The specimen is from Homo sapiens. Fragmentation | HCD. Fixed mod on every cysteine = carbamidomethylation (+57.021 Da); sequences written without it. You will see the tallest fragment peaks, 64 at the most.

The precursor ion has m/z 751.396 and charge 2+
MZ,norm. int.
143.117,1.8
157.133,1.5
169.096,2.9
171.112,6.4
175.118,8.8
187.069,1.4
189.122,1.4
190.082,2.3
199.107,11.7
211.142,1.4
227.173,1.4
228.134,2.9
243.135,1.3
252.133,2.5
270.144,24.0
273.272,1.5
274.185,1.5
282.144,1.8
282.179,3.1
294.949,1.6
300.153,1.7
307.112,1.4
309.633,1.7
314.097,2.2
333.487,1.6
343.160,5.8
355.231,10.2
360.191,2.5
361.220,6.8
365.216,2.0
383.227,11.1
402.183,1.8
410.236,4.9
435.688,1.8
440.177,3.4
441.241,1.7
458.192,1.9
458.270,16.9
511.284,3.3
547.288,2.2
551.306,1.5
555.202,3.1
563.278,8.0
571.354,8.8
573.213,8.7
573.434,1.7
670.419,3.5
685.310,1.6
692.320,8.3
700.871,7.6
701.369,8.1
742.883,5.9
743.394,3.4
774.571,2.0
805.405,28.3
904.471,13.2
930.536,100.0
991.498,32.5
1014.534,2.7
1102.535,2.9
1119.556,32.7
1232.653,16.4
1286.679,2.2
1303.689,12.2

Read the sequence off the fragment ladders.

The precursor appears at m/z 751.396 with charge 2+; its neutral mass is 1500.777 Da.

With water plus a proton (19.018) as the starting point, the y ladder from the C-terminus reads:
y1 175.118: +156.100 = R
y2 274.185: +99.067 = V
y3 361.220: +87.035 = S
y5 563.278: +202.058 = a gap (could be A + M, or D + S, in either order)
y6 692.320: +129.042 = E
y7 805.405: +113.085 = L/I
y8 904.471: +99.066 = V
y9 991.498: +87.027 = S
y10 1119.556: +128.058 = Q
y11 1232.653: +113.097 = L/I
y12 1303.689: +71.036 = A
Delta (MH+ - last y): 198.10 = a gap (could be P + T, in either order)

The b series goes from the N-terminus, and its starting value is a proton (1.007):
b2 199.107: +198.100 = a gap (could be P + T, in either order)
b3 270.144: +71.037 = A
b4 383.227: +113.083 = L/I
b5 511.284: +128.057 = Q

Sequence with mass gaps: (198.100 Da)ALQSVLE(202.058 Da)SVR. L stands for leucine or isoleucine, which have the same mass.

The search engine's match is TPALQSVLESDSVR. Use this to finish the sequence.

- TP: calculated 198.100, observed 198.100
- SD: calculated 202.059, observed 202.058
Peptide mass: 1500.778 Da (calculated).

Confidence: near certain, 99%
Matched peaks:
175.118	y1
274.185	y2
361.220	y3
563.278	y5
692.320	y6
805.405	y7
904.471	y8
991.498	y9
1119.556	y10
1232.653	y11
1303.689	y12
700.871	y13(2+)
199.107	b2
270.144	b3
383.227	b4
511.284	b5
1102.535	y10-17
1286.679	y12-17
252.133	b3-18
365.216	b4-18
171.112	a2
355.231	a4
742.883	prec-17(2+)
169.096	internal-PA
243.135	internal-LE
282.179	internal-PAL
410.236	internal-PALQ
701.369	y13(2+) 13C